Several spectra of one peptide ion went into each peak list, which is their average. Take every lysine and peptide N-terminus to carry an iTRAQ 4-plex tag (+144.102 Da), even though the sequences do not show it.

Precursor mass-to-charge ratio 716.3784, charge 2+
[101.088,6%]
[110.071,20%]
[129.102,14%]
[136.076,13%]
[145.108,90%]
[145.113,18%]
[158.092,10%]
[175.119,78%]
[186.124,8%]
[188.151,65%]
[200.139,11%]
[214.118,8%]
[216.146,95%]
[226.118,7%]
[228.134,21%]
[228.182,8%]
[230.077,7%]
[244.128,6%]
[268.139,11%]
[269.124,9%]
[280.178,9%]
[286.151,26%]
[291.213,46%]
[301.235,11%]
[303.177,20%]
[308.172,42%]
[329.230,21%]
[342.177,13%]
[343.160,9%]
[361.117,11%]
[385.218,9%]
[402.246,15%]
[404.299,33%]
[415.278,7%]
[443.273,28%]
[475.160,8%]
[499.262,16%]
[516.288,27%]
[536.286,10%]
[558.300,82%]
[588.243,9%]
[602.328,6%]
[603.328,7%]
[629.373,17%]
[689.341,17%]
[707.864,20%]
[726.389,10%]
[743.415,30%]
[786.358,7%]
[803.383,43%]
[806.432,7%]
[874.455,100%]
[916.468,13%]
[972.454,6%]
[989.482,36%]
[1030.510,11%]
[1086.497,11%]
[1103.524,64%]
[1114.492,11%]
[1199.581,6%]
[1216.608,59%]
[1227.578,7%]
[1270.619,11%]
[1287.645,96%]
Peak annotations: y1 175.119; y2 303.177; y3 402.246; y4 516.288; y5 629.373; y6 743.415; y7 874.455; y8 989.482; y9 1103.524; y10 1216.608; b1 216.146; b2 329.230; b3 443.273; b4 558.300; b5 689.341; b6 803.383; b7 916.468; b8 1030.510; y1-NH3 158.092; y2-NH3 286.151; y3-NH3 385.218; y4-NH3 499.262; y6-NH3 726.389; y8-NH3 972.454; y9-NH3 1086.497; y10-NH3 1199.581; b6-NH3 786.358; a1 188.151; a2 301.235; a3 415.278; parent-NH3(2+) 707.864; NV-CO internal 186.124; LN-CO internal 200.139; NV internal 214.118; LN internal 228.134; ND internal 230.077; NIN internal 342.177; LND internal 343.160; NDM internal 361.117; NDMN internal 475.160; whole tag 145.108
Proposed sequence: ALNDMNINVQR
Certainty: almost certain
Modifications: only the fixed ones | Order taken from the database: none

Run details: The sample was taken from Plasmodium falciparum. These are HCD spectra.